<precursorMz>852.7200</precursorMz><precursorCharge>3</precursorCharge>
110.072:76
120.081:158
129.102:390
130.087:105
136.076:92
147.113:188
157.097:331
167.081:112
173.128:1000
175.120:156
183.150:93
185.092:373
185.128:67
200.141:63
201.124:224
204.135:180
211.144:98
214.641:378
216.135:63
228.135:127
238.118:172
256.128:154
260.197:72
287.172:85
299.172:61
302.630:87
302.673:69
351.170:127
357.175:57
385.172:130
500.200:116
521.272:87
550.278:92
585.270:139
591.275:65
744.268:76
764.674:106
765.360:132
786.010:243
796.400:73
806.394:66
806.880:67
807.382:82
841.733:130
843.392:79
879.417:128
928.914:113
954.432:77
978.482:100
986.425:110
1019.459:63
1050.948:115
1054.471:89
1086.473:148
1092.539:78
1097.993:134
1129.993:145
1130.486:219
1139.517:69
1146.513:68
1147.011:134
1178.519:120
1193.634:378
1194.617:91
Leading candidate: SIPSAEDEDFNYRFNSVSFM[Oxidation]GK
Certainty: good
Mods: oxidation on M20 | Precursor mass error: +4.2 ppm | Intensity explained: 56% | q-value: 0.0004 | Species: Brachypodium distachyon
What each peak is: [(147.113, "y1"), (204.135, "y2"), (351.170, "y3"), (585.270, "y5"), (806.880, "y13++"), (928.914, "y15++"), (1050.948, "y17++"), (1086.473, "y18++"), (1129.993, "y19++"), (1178.519, "y20++"), (786.010, "y20+++"), (201.124, "b2"), (986.425, "b17++"), (129.102, "y1-H2O"), (130.087, "y1-NH3"), (287.172, "y3-CH4SO"), (521.272, "y5-CH4SO"), (1054.471, "y18-CH4SO++"), (1097.993, "y19-CH4SO++"), (1146.513, "y20-CH4SO++"), (173.128, "a2"), (238.118, "int. PSA-H2O"), (256.128, "int. PSA"), (385.172, "int. PSAE"), (500.200, "int. PSAED"), (120.081, "imm F"), (136.076, "imm Y"), (807.382, "y13++ iso1"), (1130.486, "y19++ iso1"), (1147.011, "y20-CH4SO++ iso1")]

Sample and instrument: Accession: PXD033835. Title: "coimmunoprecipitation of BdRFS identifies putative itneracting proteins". The sample under study is from Brachypodium distachyon. The sample: material: leaf; health: healthy; extract: co-immunoprecipitation eluate, in-gel trypsin digest. The proteins had been digested by trypsin. The peptide ions were fragmented by HCD; the mass spectrometer was Q Exactive HF.